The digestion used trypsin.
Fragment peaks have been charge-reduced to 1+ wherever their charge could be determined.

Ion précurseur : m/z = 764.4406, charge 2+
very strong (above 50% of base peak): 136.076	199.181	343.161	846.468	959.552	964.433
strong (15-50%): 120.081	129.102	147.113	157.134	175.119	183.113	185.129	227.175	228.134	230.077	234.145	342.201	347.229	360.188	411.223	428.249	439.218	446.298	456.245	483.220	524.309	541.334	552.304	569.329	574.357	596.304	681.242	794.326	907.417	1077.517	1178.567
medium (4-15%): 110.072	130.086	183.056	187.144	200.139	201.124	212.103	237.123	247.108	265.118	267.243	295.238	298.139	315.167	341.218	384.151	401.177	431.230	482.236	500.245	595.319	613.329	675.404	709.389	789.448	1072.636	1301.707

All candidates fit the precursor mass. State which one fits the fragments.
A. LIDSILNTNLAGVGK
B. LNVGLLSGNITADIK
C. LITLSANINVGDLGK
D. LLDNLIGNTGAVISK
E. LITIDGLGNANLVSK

Candidate D. Count of matched b and y ions: 4 for A, 2 for B, 3 for C, 15 for D and 5 for E.

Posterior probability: 99%
What each peak is:
* 147.113 = y1
* 234.145 = y2
* 347.229 = y3
* 446.298 = y4
* 574.357 = y6
* 675.404 = y7
* 789.448 = y8
* 846.468 = y9
* 959.552 = y10
* 1072.636 = y11
* 1301.707 = y13
* 227.175 = b2
* 342.201 = b3
* 456.245 = b4
* 569.329 = b5
* 129.102 = y1-H2O
* 130.086 = y1-NH3
* 439.218 = b4-NH3
* 552.304 = b5-NH3
* 199.181 = a2
* 428.249 = a4
* 541.334 = a5
* 228.134 = int(GAV)
* 341.218 = int(NLI)
* 343.161 = int(LDN)